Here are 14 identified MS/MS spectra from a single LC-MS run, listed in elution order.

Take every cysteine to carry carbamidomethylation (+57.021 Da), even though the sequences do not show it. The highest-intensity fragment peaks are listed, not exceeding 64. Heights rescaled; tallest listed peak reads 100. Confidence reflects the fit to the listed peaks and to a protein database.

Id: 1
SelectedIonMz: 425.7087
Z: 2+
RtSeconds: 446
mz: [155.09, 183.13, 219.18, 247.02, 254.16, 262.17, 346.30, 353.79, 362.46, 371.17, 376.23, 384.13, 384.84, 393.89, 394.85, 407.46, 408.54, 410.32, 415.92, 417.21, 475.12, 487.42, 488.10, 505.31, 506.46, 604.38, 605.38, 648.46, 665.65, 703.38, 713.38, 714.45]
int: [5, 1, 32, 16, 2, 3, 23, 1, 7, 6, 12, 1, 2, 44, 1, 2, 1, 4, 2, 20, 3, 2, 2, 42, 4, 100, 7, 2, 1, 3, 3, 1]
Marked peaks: 262.17 is y2 +SR, 376.23 is y3 +N, 505.31 is y4 +E, 604.38 is y5 +V, 703.38 is y6 +V, 247.02 is b2 +M(ox)V, 346.30 is b3 +V, 475.12 is b4 +E, 219.18 is a2, 506.46 is y4+i, 605.38 is y5+i
Top hit: M(ox)VVENSR (very strong, 99%)
PTMs: oxidation on M1 | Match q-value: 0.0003 | Measured neutral mass: 849.403 Da

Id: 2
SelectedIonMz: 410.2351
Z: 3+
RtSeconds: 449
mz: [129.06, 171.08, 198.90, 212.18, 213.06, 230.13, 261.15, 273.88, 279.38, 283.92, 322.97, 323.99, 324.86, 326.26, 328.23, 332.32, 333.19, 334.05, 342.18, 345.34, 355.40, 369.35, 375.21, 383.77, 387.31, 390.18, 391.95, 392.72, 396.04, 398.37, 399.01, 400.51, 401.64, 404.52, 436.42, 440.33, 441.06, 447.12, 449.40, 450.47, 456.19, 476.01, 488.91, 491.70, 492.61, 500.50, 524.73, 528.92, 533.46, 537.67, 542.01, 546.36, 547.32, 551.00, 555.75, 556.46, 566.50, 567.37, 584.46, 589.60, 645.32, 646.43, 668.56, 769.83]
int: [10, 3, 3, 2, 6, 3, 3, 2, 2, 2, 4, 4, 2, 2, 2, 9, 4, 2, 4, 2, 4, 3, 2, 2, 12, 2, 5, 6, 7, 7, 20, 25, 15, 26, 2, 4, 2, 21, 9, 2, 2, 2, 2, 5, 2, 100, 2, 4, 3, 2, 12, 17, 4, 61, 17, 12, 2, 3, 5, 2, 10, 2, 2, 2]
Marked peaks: 261.15 is y2 +NK, 332.32 is y3 +A, 447.12 is y4 +D, 546.36 is y5 +V, 273.88 is y5^2, 645.32 is y6 +V, 387.31 is y7^2 +K, 500.50 is y9^2 +PE, 551.00 is y10^2 +T, 230.13 is b2 +KT, 584.46 is b5 +PEK, 391.95 is b7^2 +VV, 449.40 is b8^2 +D, 129.06 is y1-H2O, 212.18 is b2-H2O, 542.01 is b10^2 or y10-H2O^2, 404.52 is precursor-H2O^3, 547.32 is y5+i, 646.43 is y6+i
Top hit: KTPEKVVDANK (very strong, 99%)
PTMs: none | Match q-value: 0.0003 | Measured neutral mass: 1227.683 Da

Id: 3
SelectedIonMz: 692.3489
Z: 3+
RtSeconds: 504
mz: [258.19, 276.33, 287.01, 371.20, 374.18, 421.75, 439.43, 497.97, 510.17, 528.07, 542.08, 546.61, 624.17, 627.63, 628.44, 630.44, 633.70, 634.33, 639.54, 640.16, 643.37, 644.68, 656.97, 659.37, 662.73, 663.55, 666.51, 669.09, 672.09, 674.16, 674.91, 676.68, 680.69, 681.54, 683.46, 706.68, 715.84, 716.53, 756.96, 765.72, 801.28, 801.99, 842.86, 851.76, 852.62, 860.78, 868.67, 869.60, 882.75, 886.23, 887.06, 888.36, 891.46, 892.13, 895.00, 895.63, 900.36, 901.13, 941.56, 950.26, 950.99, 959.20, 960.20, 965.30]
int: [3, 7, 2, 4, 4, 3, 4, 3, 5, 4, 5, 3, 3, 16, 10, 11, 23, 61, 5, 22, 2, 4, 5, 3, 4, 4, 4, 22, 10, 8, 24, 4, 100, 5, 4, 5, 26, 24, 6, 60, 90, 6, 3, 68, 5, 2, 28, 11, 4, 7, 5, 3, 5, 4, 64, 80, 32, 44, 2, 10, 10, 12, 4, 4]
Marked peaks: 630.44 is y5, 888.36 is y7 +EE, 680.69 is y11^2, 715.84 is y12^2 +A, 765.72 is y13^2 +V, 801.28 is y14^2 +A, 851.76 is y15^2 +T, 895.00 is y16^2 +S, 959.20 is y17^2 +Q, 669.09 is y18^3 +S, 287.01 is b3 +ASQ, 374.18 is b4 +S, 900.36 is b17^2, 950.26 is y17-H2O^2
Top hit: ASQSTAVANQTKEEPKEEK (very strong, 99%)
PTMs: none | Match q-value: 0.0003 | Measured neutral mass: 2074.025 Da

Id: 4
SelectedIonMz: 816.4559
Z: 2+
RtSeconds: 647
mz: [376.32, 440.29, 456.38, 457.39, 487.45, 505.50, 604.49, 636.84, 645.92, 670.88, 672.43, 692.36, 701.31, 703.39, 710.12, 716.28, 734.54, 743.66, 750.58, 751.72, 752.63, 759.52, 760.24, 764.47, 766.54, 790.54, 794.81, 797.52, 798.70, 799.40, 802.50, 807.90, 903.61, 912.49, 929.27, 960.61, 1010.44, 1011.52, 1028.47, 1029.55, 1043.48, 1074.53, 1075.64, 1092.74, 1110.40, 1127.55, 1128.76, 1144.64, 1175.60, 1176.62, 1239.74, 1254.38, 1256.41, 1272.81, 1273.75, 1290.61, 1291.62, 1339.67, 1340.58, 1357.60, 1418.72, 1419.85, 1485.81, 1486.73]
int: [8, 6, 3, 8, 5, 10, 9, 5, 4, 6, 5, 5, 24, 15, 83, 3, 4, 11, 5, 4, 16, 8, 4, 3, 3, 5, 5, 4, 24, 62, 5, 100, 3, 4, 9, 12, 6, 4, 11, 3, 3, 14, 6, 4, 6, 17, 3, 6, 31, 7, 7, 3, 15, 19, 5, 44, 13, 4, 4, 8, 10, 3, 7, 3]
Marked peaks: 376.32 is y3 +TKK, 604.49 is y5 +VE, 703.39 is y6 +V, 802.50 is y7 +V, 903.61 is y8 +T, 960.61 is y9 +G, 1074.53 is y10 +N, 1175.60 is y11 +T, 1290.61 is y12 +D, 645.92 is y12^2, 1418.72 is y13 +K, 710.12 is y13^2, 759.52 is y14^2 +V, 929.27 is b9, 1028.47 is b10 +V, 1127.55 is b11 +V, 1357.60 is b13 +ET, 1485.81 is b14 +K, 440.29 is b4-NH3, 912.49 is b9-NH3, 1010.44 is b10-H2O, 1339.67 is b13-H2O, 1340.58 is b13-NH3, 701.31 is a7 or y13-H2O^2, 1029.55 is b10+i, 1075.64 is y10+i, 1176.62 is y11+i, 1291.62 is y12+i, 1419.85 is y13+i, 1486.73 is b14+i
Top hit: NVKDTNGTVVVETKK (very strong, 99%)
PTMs: none | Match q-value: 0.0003 | Measured neutral mass: 1630.897 Da

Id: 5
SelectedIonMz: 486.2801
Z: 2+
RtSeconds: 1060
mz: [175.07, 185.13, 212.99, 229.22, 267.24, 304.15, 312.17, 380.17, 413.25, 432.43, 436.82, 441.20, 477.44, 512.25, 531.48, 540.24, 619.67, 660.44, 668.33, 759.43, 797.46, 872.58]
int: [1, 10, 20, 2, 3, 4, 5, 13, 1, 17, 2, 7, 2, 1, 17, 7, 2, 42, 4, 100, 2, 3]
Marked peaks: 175.07 is y1 +R, 304.15 is y2 +E, 432.43 is y3 +Q, 531.48 is y4 +V, 660.44 is y5 +E, 759.43 is y6 +V, 380.17 is y6^2, 872.58 is y7 +L, 212.99 is b2 +VL, 312.17 is b3 +V, 441.20 is b4 +E, 540.24 is b5 +V, 668.33 is b6 +Q, 797.46 is b7 +E, 185.13 is a2, 477.44 is precursor-H2O^2
Top hit: VLVEVQER (very strong, 99%)
PTMs: none | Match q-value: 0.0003 | Measured neutral mass: 970.546 Da

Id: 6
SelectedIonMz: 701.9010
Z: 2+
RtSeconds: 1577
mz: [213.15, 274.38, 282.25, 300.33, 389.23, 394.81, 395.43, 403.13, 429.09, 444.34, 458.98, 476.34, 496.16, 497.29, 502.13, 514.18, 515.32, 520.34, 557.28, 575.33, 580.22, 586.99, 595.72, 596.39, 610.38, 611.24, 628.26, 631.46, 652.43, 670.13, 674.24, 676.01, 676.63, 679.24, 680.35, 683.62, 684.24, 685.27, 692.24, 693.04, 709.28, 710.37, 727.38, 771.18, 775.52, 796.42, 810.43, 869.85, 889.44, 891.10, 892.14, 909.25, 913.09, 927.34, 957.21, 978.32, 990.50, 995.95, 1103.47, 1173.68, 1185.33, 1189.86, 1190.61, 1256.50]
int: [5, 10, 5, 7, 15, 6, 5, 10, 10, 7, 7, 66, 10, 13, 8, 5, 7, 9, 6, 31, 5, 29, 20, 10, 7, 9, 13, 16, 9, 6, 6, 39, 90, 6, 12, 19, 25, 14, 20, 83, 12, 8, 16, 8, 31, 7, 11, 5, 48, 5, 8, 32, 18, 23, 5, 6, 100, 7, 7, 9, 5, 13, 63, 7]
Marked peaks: 389.23 is y4, 476.34 is y5 +S, 575.33 is y6 +V, 676.63 is y7 +T, 775.52 is y8 +V, 889.44 is y9 +N, 990.50 is y10 +T, 1103.47 is y11 +I, 1190.61 is y12 +S, 595.72 is y12^2, 652.43 is y13^2 +L, 213.15 is b2 +VL, 300.33 is b3 +S, 514.18 is b5 +IT, 628.26 is b6 +N, 727.38 is b7 +V, 927.34 is b9 +TV, 1256.50 is b13, 557.28 is y6-H2O, 1173.68 is y12-NH3, 586.99 is y12-H2O^2, 282.25 is b3-H2O, 395.43 is b4-H2O, 610.38 is b6-H2O, 611.24 is b6-NH3, 709.28 is b7-H2O, 810.43 is b8-H2O, 496.16 is b5-H2O or y10^2, 693.04 is precursor-H2O^2
Top hit: VLSITNVTVSGNAK (very strong, 99%)
PTMs: none | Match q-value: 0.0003 | Measured neutral mass: 1401.787 Da

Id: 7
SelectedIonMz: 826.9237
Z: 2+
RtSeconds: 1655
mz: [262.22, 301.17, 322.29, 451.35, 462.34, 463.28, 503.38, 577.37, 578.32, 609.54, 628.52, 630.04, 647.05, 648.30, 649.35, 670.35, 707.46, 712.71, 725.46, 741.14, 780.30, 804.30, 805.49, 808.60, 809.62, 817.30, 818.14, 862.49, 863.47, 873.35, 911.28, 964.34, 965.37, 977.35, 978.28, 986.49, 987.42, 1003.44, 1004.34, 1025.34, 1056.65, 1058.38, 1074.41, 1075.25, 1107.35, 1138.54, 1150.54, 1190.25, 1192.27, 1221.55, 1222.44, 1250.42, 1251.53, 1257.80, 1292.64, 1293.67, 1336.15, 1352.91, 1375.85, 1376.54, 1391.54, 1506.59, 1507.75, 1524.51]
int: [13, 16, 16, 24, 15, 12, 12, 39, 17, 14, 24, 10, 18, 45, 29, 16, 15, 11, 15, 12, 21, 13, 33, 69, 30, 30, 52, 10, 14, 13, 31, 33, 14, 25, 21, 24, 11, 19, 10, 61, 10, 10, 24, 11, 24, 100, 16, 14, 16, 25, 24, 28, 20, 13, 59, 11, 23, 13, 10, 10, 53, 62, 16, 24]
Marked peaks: 262.22 is y2 +DK, 503.38 is y5 +AAV, 780.30 is y7 +NY, 911.28 is y8 +M, 1025.34 is y9 +N, 1138.54 is y10 +L, 1524.51 is y14, 301.17 is b3 +KGD, 873.35 is b8, 1150.54 is b10 +NY, 1221.55 is b11 +A, 1292.64 is b12 +A, 1391.54 is b13 +V, 1506.59 is b14 +D, 818.14 is precursor-H2O^2, 1222.44 is b11+i, 1293.67 is b12+i, 1507.75 is b14+i
Top hit: KGDTILNMNYAAVDK (very strong, 99%)
PTMs: none | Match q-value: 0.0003 | Measured neutral mass: 1651.833 Da

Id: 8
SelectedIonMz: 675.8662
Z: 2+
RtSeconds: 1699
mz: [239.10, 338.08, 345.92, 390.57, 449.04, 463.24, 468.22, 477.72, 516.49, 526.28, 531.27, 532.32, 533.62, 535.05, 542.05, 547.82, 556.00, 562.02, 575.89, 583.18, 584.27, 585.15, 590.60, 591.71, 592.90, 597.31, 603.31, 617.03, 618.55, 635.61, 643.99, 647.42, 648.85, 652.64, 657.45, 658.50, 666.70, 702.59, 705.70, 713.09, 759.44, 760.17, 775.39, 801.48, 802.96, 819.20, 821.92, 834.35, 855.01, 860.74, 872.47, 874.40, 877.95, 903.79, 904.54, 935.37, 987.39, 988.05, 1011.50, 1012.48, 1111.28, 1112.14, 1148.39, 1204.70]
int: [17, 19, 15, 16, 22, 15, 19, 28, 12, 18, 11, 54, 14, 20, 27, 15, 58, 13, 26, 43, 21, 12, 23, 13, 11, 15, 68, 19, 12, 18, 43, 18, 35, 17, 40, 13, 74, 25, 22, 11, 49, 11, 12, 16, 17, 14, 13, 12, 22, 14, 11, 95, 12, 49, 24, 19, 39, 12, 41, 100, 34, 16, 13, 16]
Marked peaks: 516.49 is y4, 603.31 is y5 +S, 702.59 is y6 +V, 759.44 is y7 +G, 874.40 is y8 +D, 987.39 is y9 +I, 575.89 is y10^2 +Y, 1204.70 is b11, 666.70 is precursor-H2O^2
Top hit: LSYIDGVSQQLK (very strong, 99%)
PTMs: none | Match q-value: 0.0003 | Measured neutral mass: 1349.718 Da

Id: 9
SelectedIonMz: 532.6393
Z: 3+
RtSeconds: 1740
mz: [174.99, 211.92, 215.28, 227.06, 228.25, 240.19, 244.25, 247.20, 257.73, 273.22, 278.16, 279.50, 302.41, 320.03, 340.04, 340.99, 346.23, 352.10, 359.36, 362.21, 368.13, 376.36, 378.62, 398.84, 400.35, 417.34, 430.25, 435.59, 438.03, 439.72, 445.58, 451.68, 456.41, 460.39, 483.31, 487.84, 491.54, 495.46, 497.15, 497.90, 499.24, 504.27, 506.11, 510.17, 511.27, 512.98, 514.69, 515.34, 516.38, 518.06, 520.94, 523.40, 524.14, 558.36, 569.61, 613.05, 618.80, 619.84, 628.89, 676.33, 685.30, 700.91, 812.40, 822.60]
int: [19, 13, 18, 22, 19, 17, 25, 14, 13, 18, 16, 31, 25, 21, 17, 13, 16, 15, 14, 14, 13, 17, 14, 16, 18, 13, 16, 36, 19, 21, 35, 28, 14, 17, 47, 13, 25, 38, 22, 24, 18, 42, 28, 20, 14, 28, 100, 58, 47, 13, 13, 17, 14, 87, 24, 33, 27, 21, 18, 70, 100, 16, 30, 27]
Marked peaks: 558.36 is y6, 279.50 is y6^2, 378.62 is y8^2 +PT, 435.59 is y9^2 +N, 628.89 is y13^2, 685.30 is y14^2 +L, 227.06 is b2 +LI, 340.04 is b3 +L
Top hit: LILTTAINPTPAGEGK (strong, 90%)
PTMs: none | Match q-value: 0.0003 | Measured neutral mass: 1594.896 Da

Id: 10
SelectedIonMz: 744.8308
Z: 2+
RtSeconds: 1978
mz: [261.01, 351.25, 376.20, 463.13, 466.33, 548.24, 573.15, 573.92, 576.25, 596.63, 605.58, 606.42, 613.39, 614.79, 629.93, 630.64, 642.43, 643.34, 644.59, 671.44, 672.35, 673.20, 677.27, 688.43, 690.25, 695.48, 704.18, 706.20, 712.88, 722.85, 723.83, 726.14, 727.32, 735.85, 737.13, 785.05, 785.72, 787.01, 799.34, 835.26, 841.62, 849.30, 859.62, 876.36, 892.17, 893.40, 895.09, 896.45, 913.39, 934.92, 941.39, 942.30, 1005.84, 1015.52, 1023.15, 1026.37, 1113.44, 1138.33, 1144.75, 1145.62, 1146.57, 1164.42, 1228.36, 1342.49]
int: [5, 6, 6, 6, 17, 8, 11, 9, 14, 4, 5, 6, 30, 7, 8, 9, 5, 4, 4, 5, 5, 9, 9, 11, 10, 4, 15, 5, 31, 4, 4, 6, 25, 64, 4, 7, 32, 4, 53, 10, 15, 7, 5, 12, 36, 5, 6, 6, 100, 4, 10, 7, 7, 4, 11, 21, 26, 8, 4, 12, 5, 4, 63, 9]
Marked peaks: 351.25 is y3 +GM(ox)K, 466.33 is y4 +D, 613.39 is y5 +M(ox), 799.34 is y6 +W, 913.39 is y7 +N, 1026.37 is y8 +L, 1113.44 is y9 +S, 1228.36 is y10 +D, 614.79 is y10^2, 688.43 is y11^2 +F, 261.01 is b2 +IF, 376.20 is b3 +D, 463.13 is b4 +S, 576.25 is b5 +L, 690.25 is b6 +N, 876.36 is b7 +W, 1138.33 is b9 +M(ox)D, 1342.49 is b11 +GM(ox), 673.20 is b6-NH3, 735.85 is precursor-H2O^2
Top hit: IFDSLNWM(ox)DGM(ox)K (very strong, 99%)
PTMs: oxidation on M8 and oxidation on M11 | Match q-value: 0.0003 | Measured neutral mass: 1487.647 Da

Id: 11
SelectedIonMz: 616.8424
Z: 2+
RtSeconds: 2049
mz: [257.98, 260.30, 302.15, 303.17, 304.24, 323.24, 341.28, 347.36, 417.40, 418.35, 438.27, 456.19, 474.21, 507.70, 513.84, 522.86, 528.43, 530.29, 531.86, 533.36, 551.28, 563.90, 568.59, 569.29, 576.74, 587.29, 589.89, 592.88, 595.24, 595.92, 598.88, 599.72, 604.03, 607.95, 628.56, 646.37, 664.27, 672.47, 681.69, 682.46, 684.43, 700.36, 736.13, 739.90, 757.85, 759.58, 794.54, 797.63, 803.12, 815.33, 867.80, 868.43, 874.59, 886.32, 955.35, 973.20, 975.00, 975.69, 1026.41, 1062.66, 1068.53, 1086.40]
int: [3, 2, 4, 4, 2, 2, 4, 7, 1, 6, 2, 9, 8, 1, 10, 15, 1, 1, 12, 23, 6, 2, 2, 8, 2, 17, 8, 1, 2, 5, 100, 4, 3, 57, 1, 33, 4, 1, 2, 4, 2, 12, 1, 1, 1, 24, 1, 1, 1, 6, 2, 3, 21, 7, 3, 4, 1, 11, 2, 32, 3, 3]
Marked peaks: 347.36 is y3 +SLK, 418.35 is y4 +A, 533.36 is y5 +D, 646.37 is y6 +I, 759.58 is y7 +I, 874.59 is y8 +D, 975.69 is y9 +T, 1062.66 is y10 +S, 531.86 is y10^2, 474.21 is b5, 587.29 is b6 +I, 700.36 is b7 +I, 815.33 is b8 +D, 886.32 is b9 +A, 522.86 is y10-H2O^2, 341.28 is b4-H2O, 456.19 is b5-H2O, 569.29 is b6-H2O, 682.46 is b7-H2O, 868.43 is b9-H2O, 1068.53 is b11-H2O, 607.95 is precursor-H2O^2
Top hit: GLSTDIIDASLK (very strong, 99%)
PTMs: none | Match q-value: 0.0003 | Measured neutral mass: 1231.670 Da

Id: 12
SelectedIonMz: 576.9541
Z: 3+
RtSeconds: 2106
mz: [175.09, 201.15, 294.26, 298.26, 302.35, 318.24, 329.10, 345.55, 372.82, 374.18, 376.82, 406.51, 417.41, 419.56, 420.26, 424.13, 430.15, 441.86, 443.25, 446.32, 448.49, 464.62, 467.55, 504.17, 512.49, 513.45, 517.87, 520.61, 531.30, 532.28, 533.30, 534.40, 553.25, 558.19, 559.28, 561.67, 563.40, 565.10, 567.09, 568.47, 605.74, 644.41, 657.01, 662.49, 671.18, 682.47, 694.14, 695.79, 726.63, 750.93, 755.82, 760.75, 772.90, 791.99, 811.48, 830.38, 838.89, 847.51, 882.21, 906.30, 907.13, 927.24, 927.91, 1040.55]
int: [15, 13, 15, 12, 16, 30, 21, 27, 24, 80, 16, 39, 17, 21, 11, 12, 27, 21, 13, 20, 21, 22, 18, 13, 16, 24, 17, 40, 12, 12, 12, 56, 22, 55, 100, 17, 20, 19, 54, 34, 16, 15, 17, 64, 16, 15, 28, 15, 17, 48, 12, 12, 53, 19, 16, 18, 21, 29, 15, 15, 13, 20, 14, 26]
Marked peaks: 448.49 is y4, 563.40 is y5 +D, 662.49 is y6 +V, 847.51 is y8 +NA, 553.25 is y10^2 +WA, 750.93 is y14^2, 811.48 is b7, 406.51 is b7^2, 441.86 is b8^2 +A, 534.40 is b10^2 +NA, 791.99 is b15^2, 644.41 is y6-H2O, 201.15 is a2 or y2-NH3
Top hit: VEIPADWANAVDTEAK (very strong, 99%)
PTMs: none | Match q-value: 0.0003 | Measured neutral mass: 1727.840 Da

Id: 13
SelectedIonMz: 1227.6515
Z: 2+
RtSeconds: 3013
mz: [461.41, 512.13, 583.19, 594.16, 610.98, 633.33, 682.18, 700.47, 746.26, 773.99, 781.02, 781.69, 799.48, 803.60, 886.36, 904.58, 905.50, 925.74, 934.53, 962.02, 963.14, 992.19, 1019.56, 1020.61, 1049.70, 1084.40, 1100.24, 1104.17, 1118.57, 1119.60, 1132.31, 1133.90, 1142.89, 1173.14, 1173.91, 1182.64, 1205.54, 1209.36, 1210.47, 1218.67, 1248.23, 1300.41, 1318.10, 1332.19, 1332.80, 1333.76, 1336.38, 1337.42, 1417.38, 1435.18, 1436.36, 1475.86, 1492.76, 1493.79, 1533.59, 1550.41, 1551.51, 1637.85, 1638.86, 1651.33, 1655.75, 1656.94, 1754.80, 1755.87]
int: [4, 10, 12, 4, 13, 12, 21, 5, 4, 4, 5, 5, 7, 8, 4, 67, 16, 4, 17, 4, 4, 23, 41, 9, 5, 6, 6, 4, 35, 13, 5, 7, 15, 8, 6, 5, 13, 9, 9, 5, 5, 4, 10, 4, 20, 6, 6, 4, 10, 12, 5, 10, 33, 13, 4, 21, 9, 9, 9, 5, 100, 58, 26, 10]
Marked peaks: 461.41 is y4, 633.33 is y6 +TA, 746.26 is y7 +I, 803.60 is y8 +G, 904.58 is y9 +T, 1019.56 is y10 +D, 1118.57 is y11 +V, 1332.80 is y13 +TI, 1492.76 is y14 +C, 1655.75 is y15 +Y, 1754.80 is y16 +V, 992.19 is y18^2 +DL, 1049.70 is y19^2 +D, 1142.89 is y21^2 +SV, 700.47 is b7, 799.48 is b8 +V, 886.36 is y9-H2O, 1475.86 is y14-NH3, 1637.85 is y15-H2O, 1638.86 is y15-NH3, 682.18 is b7-H2O, 1205.54 is b11-H2O, 934.53 is a9 or y17^2, 1218.67 is precursor-H2O^2, 905.50 is y9+i, 1020.61 is y10+i, 1119.60 is y11+i, 1333.76 is y13+i, 1493.79 is y14+i, 1656.94 is y15+i, 1755.87 is y16+i
Top hit: AVSVDDLVYCTIVDTGITASVKK (very strong, 99%)
PTMs: only the fixed ones | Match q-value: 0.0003 | Measured neutral mass: 2453.288 Da

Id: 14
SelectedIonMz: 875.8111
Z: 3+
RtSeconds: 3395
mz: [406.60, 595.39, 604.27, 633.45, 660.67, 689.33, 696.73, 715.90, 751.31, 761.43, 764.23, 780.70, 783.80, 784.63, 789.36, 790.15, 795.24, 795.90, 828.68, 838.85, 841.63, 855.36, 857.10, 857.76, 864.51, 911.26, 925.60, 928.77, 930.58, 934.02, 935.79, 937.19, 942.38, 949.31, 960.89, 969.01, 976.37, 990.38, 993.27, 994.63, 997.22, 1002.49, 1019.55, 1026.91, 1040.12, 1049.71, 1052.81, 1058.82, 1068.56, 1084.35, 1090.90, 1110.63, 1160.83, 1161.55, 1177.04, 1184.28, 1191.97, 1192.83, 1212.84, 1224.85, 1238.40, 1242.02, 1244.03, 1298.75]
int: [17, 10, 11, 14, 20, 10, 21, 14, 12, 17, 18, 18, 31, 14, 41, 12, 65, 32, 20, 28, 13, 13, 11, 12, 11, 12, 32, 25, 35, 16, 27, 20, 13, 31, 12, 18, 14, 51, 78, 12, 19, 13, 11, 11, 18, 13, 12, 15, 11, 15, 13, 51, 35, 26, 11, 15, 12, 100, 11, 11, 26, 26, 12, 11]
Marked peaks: 633.45 is y6, 789.36 is y8 +VG, 993.27 is y10 +GM(ox), 994.63 is y22^2, 1058.82 is y24^2 +GA, 1192.83 is y28^2, 1242.02 is y29^2 +V, 689.33 is b18^2, 997.22 is b25^2, 1110.63 is b27^2 +NL, 1160.83 is b28^2 +T, 1049.71 is b14 or y24-H2O^2
Top hit: AAVPGGGGAAALVGAVGTALAGM(ox)VGNLTTGK (strong, 90%)
PTMs: oxidation on M23 | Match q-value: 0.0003 | Measured neutral mass: 2624.411 Da

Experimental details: Species in the dataset: Acetobacterium wieringae and Anaerotignum neopropionicum DSM 3847. The enzyme used for digestion was trypsin. Spectra from LTQ Orbitrap, fragmentation method CID. Fragments were measured at unit resolution, so match them within 0.5 m/z.